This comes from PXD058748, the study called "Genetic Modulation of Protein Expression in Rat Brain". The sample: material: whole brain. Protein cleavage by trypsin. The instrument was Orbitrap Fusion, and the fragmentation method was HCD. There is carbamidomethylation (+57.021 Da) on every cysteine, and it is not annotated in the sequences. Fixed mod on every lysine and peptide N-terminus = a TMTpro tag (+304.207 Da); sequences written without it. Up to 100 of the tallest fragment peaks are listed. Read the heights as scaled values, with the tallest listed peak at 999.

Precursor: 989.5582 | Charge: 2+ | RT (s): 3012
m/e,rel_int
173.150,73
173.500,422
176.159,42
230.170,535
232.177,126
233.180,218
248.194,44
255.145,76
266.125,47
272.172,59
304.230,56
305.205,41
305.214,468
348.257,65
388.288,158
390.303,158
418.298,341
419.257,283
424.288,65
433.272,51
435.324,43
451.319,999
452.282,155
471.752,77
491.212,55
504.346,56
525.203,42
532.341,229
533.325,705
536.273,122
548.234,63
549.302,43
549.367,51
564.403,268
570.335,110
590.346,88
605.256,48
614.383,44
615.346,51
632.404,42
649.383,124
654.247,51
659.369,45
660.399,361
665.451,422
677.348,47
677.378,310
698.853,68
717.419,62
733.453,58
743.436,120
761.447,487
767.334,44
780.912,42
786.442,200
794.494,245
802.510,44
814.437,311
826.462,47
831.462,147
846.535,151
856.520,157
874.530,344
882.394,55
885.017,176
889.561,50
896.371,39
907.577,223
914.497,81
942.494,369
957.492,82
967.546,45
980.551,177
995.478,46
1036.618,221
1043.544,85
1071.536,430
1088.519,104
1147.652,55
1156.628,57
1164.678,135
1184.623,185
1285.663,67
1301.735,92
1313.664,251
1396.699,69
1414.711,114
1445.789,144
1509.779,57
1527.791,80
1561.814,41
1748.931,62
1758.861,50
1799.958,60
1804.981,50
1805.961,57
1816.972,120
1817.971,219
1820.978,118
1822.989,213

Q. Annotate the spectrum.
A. 451.319 = y1, 533.325 = b2, 305.214 = intact tag, 1071.536 = b7, 665.451 = y3, 942.494 = b6, 418.298 = b1, 814.437 = b5, 677.378 = b4, 564.403 = y2, 1313.664 = b9, 794.494 = y4, 907.577 = y5, 1036.618 = y6, 786.442 = a5, 1184.623 = b8, 980.551 = precursor-H2O++, 390.303 = a1, 1445.789 = y10, 1164.678 = y7, 649.383 = a4, 536.273 = b7++, 1414.711 = b10, 1301.735 = y8, 590.346 = b3, 1043.544 = a7, 914.497 = a6, 1527.791 = b11, 471.752 = b6++, 1396.699 = b10-H2O, 698.853 = b10-H2O++, 1285.663 = a9, 1156.628 = a8, 1509.779 = b11-H2O, 1147.652 = y7-NH3, 889.561 = y5-H2O, 266.125 = internal HQ, 659.369 = b4-H2O, 780.912 = y11++

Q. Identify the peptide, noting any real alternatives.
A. LDGSHQELETLK
Reliability: very strong, 99%

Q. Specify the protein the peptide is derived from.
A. Outer kinetochore KNL1 complex subunit ZWINT (Zwint, Q8VIL3), residues 206 to 217 (other genes whose proteins hold it: 1).

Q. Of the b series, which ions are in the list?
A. b1, b2, b3, b4, b5, b6, b7, b8, b9, b10 and b11.